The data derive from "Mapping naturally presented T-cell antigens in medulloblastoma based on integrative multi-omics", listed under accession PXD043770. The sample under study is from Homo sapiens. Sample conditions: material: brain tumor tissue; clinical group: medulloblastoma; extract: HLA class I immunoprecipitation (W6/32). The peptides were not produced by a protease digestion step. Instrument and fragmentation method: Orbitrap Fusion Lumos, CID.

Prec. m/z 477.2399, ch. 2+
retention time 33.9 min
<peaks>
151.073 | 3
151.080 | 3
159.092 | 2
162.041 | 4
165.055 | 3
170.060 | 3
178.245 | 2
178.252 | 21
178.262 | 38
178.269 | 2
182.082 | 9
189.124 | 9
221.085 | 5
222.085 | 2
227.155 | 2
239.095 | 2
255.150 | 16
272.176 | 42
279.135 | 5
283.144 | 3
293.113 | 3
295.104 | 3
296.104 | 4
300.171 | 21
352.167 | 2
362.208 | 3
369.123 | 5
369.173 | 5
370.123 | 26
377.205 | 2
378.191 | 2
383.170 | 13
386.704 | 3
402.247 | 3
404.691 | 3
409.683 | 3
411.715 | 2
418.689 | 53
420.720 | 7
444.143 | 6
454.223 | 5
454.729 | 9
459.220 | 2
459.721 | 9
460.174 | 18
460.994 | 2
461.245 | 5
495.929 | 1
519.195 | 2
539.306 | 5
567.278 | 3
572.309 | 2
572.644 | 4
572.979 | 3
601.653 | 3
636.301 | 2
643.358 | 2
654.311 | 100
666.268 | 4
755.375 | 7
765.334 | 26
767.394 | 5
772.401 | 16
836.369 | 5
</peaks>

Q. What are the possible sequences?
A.
  WISKQEY - good, 90%

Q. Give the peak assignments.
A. 654.31 = y5; 272.18 = a2; 300.17 = b2; 772.40 = b6; 182.08 = y1; 755.38 = b6-NH3; 767.39 = y6; 386.70 = b6++; 293.11 = y2-H2O; 567.28 = y4; 378.19 = b6-NH3++; 643.36 = b5; 636.30 = y5-H2O; 159.09 = imm. W
Likely interfering peptide: DEHHFVAV/2 at m/z 477.23, with 189.12 = y2; 519.20 = b4; 666.27 = b5; 765.33 = b6; 836.37 = b7